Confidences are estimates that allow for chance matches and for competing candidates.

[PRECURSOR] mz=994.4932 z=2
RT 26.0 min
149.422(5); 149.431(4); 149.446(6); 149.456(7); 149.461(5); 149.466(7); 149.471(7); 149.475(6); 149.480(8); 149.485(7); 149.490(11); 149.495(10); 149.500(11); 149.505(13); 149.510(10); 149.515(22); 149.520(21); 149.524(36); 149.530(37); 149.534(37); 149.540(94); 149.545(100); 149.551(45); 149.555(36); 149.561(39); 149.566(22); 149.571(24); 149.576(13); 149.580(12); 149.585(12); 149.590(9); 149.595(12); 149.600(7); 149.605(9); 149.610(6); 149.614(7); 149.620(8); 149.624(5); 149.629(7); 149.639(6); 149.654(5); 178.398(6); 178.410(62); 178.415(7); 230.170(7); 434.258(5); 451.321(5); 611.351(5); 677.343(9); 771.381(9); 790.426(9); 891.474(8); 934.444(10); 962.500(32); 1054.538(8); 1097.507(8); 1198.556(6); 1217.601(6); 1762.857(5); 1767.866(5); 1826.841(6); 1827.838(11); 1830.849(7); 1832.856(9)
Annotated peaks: 434.258 is b1, 451.321 is y1, 611.351 is y2, 677.343 is b3, 771.381 is y3, 790.426 is b4, 891.474 is b5, 934.444 is y4, 1054.538 is b6, 1097.507 is y5, 1198.556 is y6, 1217.601 is b7
First choice: (+304.21)-ENELTYYC(+57.02)C(+57.02)K(+304.21) (90%)
Modifications: a TMTpro tag on the N-terminus, carbamidomethylation on C8, carbamidomethylation on C9 and a TMTpro tag on K10
Elemental formula: C74[13C]14H136N16[15N]4O27S2
Calculated mass: 1986.9676 Da
Error: +2.1 ppm
Matched intensity: 9%
Bond coverage: 8 of 9
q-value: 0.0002
Protein's organism: Homo sapiens
Measured neutral mass: 1986.972 Da

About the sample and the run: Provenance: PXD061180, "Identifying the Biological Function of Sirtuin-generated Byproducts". The sample was taken from Homo sapiens. The sample: strain: HCT116; material: cell lysate; extract: soluble fraction after 48-58 °C heat gradient; multiplexed treatments: water control, O-acetyl-ADP-ribose, ADP-ribose, nicotinamide, NAD, AMP (1 mM each). Protein digestion was performed with trypsin. Mass spectrometer: Orbitrap Fusion Lumos. Fragmentation method: HCD.